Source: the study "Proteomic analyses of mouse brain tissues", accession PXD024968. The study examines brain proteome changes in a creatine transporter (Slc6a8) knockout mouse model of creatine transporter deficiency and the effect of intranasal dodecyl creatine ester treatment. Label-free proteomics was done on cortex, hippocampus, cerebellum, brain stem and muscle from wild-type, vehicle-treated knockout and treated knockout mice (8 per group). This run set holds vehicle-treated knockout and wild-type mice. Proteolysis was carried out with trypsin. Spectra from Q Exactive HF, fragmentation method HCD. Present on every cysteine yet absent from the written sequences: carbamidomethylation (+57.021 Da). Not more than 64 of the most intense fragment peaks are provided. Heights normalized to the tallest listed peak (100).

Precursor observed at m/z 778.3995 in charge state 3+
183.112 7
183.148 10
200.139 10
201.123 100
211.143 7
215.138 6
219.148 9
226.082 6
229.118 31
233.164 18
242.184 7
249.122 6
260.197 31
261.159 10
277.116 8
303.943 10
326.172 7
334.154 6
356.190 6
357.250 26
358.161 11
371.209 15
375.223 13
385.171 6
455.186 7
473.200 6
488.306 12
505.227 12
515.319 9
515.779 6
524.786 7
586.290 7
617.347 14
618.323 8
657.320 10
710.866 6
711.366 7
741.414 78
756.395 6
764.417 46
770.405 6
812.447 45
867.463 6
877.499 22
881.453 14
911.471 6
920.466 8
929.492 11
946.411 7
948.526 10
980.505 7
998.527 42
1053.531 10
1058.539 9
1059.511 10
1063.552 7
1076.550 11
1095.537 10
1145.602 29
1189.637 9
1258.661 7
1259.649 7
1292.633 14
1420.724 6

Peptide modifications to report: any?
No, none to report.

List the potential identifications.
1. DIENQTVLKDNDAIFEIDIK	99%

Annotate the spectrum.
260.20 [y2]; 375.22 [y3]; 488.31 [y4]; 617.35 [y5]; 764.42 [y6]; 877.50 [y7]; 948.53 [y8]; 1063.55 [y9]; 1292.63 [y11]; 1420.72 [y12]; 710.87 [y12^2+]; 867.46 [y15^2+]; 229.12 [b2]; 358.16 [b3]; 242.18 [y2-18]; 201.12 [a2]; 473.20 [internal-ENQT]; 505.23 [internal-FEID]; 711.37 [y12^2+ 13C]

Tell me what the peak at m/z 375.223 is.
The ion at m/z 375.223 is y3, corresponding to the last 3 residues (DIK), charge 1+.

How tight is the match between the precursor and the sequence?
Error -1.3 ppm vs. calculated m/z 778.4006.